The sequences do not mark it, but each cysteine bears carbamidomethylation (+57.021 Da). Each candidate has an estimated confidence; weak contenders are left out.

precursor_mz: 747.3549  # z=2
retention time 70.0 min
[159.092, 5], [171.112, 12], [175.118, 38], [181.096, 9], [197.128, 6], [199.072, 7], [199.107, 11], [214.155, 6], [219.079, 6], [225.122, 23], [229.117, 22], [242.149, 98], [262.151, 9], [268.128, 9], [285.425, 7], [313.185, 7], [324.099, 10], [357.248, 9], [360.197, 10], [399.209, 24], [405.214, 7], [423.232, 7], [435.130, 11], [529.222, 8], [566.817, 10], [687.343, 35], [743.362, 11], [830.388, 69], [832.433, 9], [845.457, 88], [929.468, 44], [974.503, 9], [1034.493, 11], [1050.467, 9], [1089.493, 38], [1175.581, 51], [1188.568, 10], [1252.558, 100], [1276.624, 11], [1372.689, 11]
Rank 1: LQYCVSCAIHSR, near certain
Formula: C62H100N20O19S2
Theoretical neutral mass: 1492.6915 Da
Precursor error: +2.5 ppm
Intensity explained: 55%
Bonds covered: 8 of 11
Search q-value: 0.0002
Peak labels: y(1)+ +R = 175.118; y(2)+ +S = 262.151; y(3)+ +H = 399.209; y(6)+ +CAI = 743.362; y(7)+ +S = 830.388; y(8)+ +V = 929.468; y(9)+ +C = 1089.493; y(10)+ +Y = 1252.558; b(2)+ +LQ = 242.149; b(3)+ +Y = 405.214; b(2)-NH3+ = 225.122; a(2)+ = 214.155; internal YC = 324.099

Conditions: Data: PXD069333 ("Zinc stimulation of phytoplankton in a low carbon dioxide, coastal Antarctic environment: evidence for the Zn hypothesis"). Biomass on GFF filters; SDS extraction with 95 °C heating, reduction, alkylation, trypsin digestion; 2 µg injected on UltiMate 3000 RSLCnano with online two-dimensional active modulation, Orbitrap Fusion DDA, 240 min; some runs repeated with high AGC target. Sample conditions: organism: marine phytoplankton community (marine metagenome); material: seawater particulate biomass on GFF filter; setting: coastal Antarctic surface ocean, shipboard incubation. Protein cleavage by trypsin. Instrument | Orbitrap Fusion.